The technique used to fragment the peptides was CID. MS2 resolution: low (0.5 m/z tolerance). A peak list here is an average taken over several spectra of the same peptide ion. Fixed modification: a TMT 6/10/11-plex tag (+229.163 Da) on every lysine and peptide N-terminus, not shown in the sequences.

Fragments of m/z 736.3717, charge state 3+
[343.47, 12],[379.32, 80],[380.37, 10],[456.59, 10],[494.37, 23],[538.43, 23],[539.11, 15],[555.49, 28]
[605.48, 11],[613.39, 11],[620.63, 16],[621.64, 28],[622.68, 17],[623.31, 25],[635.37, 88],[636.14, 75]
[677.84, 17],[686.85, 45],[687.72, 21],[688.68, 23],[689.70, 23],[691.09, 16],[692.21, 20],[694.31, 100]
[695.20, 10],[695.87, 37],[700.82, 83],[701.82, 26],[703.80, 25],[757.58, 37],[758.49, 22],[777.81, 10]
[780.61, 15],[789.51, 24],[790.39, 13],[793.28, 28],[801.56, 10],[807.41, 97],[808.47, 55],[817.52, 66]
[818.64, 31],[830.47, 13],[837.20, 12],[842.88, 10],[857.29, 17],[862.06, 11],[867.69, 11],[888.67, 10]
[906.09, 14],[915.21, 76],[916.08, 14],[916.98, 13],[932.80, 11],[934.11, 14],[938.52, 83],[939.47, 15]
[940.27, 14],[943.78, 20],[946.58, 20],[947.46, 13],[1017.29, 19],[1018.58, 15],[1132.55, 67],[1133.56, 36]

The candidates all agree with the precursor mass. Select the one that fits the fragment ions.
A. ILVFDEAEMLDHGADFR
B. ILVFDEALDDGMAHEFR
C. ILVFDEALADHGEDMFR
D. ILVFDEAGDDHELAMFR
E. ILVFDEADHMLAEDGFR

E.

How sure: almost certain
Peak assignments: 379.32 = y3, 380.37 = y3 13C, 494.37 = y4, 538.43 = y9++, 555.49 = b3, 623.31 = y5, 635.37 = b9++, 694.31 = y6, 695.20 = y6 13C, 695.87 = y12++, 700.82 = b10++, 757.58 = b11++, 789.51 = a5 or y7-H2O, 793.28 = b12++, 807.41 = y7, 808.47 = y7 13C, 817.52 = b5, 818.64 = b5 13C, 906.09 = b14-H2O++, 915.21 = b14++, 938.52 = y8, 939.47 = y8 13C, 943.78 = b15++, 946.58 = b6, 947.46 = b6 13C, 1017.29 = b16++, 1132.55 = b8, 1133.56 = b8 13C